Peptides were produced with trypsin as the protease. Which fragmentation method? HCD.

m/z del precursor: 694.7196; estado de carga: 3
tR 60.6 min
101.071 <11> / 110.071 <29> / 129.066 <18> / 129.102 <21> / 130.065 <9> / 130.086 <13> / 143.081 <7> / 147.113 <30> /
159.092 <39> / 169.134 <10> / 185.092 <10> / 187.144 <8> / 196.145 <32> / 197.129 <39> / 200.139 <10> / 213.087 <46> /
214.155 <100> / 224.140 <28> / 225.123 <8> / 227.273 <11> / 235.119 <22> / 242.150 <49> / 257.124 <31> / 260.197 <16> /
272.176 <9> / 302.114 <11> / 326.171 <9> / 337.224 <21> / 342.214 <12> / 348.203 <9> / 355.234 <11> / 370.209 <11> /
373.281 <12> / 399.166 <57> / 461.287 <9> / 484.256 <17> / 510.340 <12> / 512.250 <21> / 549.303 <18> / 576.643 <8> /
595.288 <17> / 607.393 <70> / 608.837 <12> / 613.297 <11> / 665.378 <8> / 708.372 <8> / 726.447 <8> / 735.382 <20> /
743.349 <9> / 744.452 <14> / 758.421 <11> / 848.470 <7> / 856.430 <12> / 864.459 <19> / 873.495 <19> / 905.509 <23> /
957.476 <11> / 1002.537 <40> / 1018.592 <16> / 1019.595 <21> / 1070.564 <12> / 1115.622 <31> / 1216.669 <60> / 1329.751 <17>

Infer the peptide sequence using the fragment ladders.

Charge 3+ and m/z 694.7196 put the neutral mass of the precursor at 2081.137 Da.

y-ion series, C-terminus onward, starting at 19.018 (water plus a proton):
y1 147.113: +128.095 = K
y2 260.197: +113.084 = L/I
y3 373.281: +113.084 = L/I
y4 510.340: +137.059 = H
y5 607.393: +97.053 = P
y6 744.452: +137.059 = H
y7 873.495: +129.043 = E
y8 1002.537: +129.042 = E
y9 1115.622: +113.085 = L/I
y10 1216.669: +101.047 = T
y11 1329.751: +113.082 = L/I
Remainder from the last y ion to MH+: 752.39 = an unresolved gap

Take a proton (1.007) as the start and read the b series from the N-terminus:
b2 242.150: +241.143 = a gap (could be L/I + Q, in either order)
b3 355.234: +113.084 = L/I

b 355.234 plus y 1329.751 differs from the neutral mass plus two protons by 398.17 = an unresolved gap

That gives [gap 241.143]L[gap 398.17]LTLEEHPHLLK; these steps do not settle the rest. L = Leu or Ile.

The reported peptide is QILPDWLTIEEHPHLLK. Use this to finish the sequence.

QI weighs 241.143, for the gap of 241.143.
PDW weighs 398.159, for the gap of 398.17.
Whole peptide: calculated 2081.131 Da, measured 2081.137.

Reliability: firm
Peak identities: 101.071 a1, 110.071 H immonium, 129.102 y1-18, 130.086 y1-17, 147.113 y1, 159.092 W immonium, 185.092 int. PD-28, 187.144 y3^2, 213.087 int. PD, 214.155 a2, 224.140 b2-18, 225.123 b2-17, 235.119 int. HP, 242.150 b2, 260.197 y2, 302.114 int. DW, 326.171 int. LPD, 337.224 b3-18, 348.203 int. PHL, 355.234 b3, 373.281 y3, 399.166 int. PDW, 461.287 int. PHLL, 510.340 y4, 512.250 int. LPDW, 549.303 b5-18, 576.643 y14^3, 607.393 y5, 608.837 y10^2, 613.297 int. PDWLT, 665.378 y11^2, 735.382 b6-18, 744.452 y6, 758.421 y12^2, 848.470 b7-18, 864.459 y14^2, 873.495 y7, 1002.537 y8, 1115.622 y9, 1216.669 y10, 1329.751 y11